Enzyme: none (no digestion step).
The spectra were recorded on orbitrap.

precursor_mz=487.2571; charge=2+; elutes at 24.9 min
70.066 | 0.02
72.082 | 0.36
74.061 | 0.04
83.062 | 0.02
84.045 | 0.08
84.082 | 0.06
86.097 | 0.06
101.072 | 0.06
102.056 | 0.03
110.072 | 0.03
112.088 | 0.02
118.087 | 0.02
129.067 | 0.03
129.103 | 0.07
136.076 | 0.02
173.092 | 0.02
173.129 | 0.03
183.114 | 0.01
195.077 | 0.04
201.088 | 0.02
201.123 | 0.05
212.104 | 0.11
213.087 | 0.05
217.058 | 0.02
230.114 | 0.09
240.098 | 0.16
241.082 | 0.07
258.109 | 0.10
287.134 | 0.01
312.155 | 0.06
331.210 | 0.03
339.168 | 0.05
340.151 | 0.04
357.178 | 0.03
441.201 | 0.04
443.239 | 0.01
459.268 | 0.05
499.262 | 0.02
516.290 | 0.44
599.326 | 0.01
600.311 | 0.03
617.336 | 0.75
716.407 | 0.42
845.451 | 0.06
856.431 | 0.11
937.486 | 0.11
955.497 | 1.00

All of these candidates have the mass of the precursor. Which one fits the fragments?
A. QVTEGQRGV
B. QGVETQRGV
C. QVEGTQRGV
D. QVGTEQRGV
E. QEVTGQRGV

Answer: E
Matched b and y ions per candidate: 6 for A, 5 for B, 7 for C, 5 for D and 10 for E.

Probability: 0.99
Matched peaks: imm(V) = 72.082, imm(T) = 74.061, imm(E-H2O) = 84.045, a1 = 101.072, imm(E) = 102.056, imm(R-NH3) = 112.088, y1 = 118.087, int. VT-CO = 173.129, int. VT-H2O = 183.114, int. VT = 201.123, a2 = 230.114, b2-H2O = 240.098, b2-NH3 = 241.082, b2 = 258.109, int. TGQ = 287.134, y3 = 331.210, b3-H2O = 339.168, b3-NH3 = 340.151, b3 = 357.178, b4-NH3 = 441.201, int. TGQR = 443.239, y4 = 459.268, y5-NH3 = 499.262, y5 = 516.290, y6-H2O = 599.326, y6-NH3 = 600.311, y6 = 617.336, y7 = 716.407, y8 = 845.451, b8 = 856.431